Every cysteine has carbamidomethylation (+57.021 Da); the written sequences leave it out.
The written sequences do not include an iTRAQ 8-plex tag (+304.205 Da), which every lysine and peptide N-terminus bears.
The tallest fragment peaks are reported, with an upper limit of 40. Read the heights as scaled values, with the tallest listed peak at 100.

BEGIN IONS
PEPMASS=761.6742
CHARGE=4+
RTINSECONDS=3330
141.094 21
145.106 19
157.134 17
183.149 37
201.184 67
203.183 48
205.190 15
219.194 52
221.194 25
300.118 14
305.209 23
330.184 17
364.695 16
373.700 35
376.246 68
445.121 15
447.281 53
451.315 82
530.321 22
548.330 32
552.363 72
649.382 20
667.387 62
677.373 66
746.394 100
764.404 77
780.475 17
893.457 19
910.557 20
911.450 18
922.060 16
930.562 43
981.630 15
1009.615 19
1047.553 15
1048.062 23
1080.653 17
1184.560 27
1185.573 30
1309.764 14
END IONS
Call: AATESFASDPILYRPVAVALDTK, confident, 99%
Mods: only the fixed ones; Elemental formula: C124[13C]14H223N33[15N]2O41; Monoisotopic mass: 3042.6851 Da; Precursor mass error: -5.7 ppm; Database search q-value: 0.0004; Neutral mass: 3042.668 Da
Peaks accounted for: 300.12 int SDP, 305.21 tag ion, 376.25 b(1), 447.28 b(2), 451.32 y(1), 530.32 b(3)-18, 548.33 b(3), 552.36 y(2), 649.38 y(3)-18, 667.39 y(3), 677.37 b(4), 746.39 b(5)-18, 764.40 b(5), 780.48 y(4), 893.46 b(6)-18, 922.06 y(14)-17^2+, 930.56 y(14)^2+, 1047.55 b(17)^2+, 1048.06 b(17)^2+ 13C, 1184.56 b(9), 1185.57 b(9) 13C

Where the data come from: Organism(s): Rattus rattus. The sample: material: INS-1E insulinoma cells; strain: INS-1E. Proteolysis: trypsin. Run on LTQ Orbitrap Velos, fragmented with HCD.